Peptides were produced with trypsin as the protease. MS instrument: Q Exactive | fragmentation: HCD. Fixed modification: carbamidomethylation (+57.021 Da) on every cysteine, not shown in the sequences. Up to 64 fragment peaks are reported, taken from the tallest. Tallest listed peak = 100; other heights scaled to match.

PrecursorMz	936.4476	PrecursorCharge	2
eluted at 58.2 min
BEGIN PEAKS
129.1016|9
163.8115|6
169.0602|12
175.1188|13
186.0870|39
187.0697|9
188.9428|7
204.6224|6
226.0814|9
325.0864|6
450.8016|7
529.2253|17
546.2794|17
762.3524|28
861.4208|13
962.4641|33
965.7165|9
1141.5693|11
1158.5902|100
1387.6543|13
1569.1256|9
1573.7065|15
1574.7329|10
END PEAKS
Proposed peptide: GQIGENDPVTVSENAWR
Posterior probability: 99%
Other possibilities: none close
Modifications: none | Bonds covered: 8 of 16 | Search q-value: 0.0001 | Neutral mass: 1870.881 Da
What each peak is:
BEGIN PEAKS
129.1016|9 n/a
163.8115|6 n/a
169.0602|12 b2-NH3
175.1188|13 y1
186.0870|39 b2
187.0697|9 int GE
188.9428|7 n/a
204.6224|6 n/a
226.0814|9 n/a
325.0864|6 n/a
450.8016|7 n/a
529.2253|17 n/a
546.2794|17 y4
762.3524|28 y6
861.4208|13 y7
962.4641|33 y8
965.7165|9 n/a
1141.5693|11 y10-NH3
1158.5902|100 y10
1387.6543|13 y12
1569.1256|9 n/a
1573.7065|15 n/a
1574.7329|10 n/a
END PEAKS